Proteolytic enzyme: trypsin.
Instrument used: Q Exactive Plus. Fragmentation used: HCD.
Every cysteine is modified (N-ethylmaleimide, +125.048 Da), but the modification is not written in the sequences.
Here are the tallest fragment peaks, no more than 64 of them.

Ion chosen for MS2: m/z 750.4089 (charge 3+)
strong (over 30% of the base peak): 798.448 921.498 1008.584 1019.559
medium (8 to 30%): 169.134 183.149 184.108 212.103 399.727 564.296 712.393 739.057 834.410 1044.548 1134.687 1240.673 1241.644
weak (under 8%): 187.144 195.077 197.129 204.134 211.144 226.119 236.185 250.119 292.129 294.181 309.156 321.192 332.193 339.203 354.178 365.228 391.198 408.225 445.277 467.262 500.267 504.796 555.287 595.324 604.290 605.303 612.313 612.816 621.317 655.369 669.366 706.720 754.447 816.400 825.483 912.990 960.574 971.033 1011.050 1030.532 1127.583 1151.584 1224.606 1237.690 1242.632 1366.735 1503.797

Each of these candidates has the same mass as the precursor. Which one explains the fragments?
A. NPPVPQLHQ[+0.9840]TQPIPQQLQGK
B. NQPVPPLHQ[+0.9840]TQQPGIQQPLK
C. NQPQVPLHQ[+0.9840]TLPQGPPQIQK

A, which is NPPVPQLHQ[+0.9840]TQPIPQQLQGK.

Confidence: highly likely
Other possibilities: NPPVPQLHQTQ[+0.9840]PIPQQLQGK - less likely
Annotation for the first candidate: 798.448 = y7, 921.498 = y16(2+), 1019.559 = y18(2+), 1008.584 = y9, 184.108 = a2, 712.393 = y19(3+), 212.103 = b2, 399.727 = y7(2+), 183.149 = int. PI-CO, 169.134 = int. PV-CO, 408.225 = b4, 391.198 = b4-NH3, 292.129 = b3-NH3, 612.816 = b11-H2O(2+) 13C, 504.796 = y9(2+), 912.990 = y16-NH3(2+), 971.033 = y17(2+), 197.129 = int. PV, 1011.050 = y18-NH3(2+), 1224.606 = b11-NH3, 195.077 = b2-NH3, 309.156 = b3, 612.313 = b11-H2O(2+), 1237.690 = y11, 332.193 = y3, 621.317 = b11(2+), 595.324 = int. PQQLQ, 204.134 = y2, 226.119 = int. PQ, 605.303 = int. PQLHQ[+0.9840], 211.144 = int. PI, 445.277 = y4, 354.178 = int. PQQ, 294.181 = int. PPV, 339.203 = int. PQL, 1366.735 = y12, 467.262 = int. IPQQ, 1503.797 = y13